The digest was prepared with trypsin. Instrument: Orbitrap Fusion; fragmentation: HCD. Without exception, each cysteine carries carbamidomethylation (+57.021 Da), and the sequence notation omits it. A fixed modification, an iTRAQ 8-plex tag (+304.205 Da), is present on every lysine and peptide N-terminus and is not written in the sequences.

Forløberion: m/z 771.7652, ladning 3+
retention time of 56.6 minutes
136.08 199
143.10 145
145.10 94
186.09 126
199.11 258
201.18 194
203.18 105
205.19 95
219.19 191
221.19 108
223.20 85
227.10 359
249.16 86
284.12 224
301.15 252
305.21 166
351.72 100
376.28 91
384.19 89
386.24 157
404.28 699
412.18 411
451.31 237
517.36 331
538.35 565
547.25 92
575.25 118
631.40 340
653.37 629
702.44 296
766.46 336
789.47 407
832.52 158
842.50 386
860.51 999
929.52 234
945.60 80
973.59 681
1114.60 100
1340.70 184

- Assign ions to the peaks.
  451.31 → y1
538.35 → y2
653.37 → y3
766.46 → y4
929.52 → y5
1114.60 → y7
1340.70 → y9
404.28 → b1
517.36 → b2
631.40 → b3
702.44 → b4
789.47 → b5
860.51 → b6
973.59 → b7
842.50 → b6-H2O
376.28 → a1
832.52 → a6
945.60 → a7
186.09 → internal NA
199.11 → internal PE-CO
227.10 → internal PE
284.12 → internal PEG
412.18 → internal PEGQ
575.25 → internal PEGQY
136.08 → immonium Y

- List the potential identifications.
  VLNASAIPEGQYIDSK (confident, 99%)

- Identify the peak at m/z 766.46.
  Peak m/z 766.46 -> y4: the last 4 residues (IDSK), charge 1+.

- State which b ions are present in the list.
  b1, b2, b3, b4, b5, b6 and b7.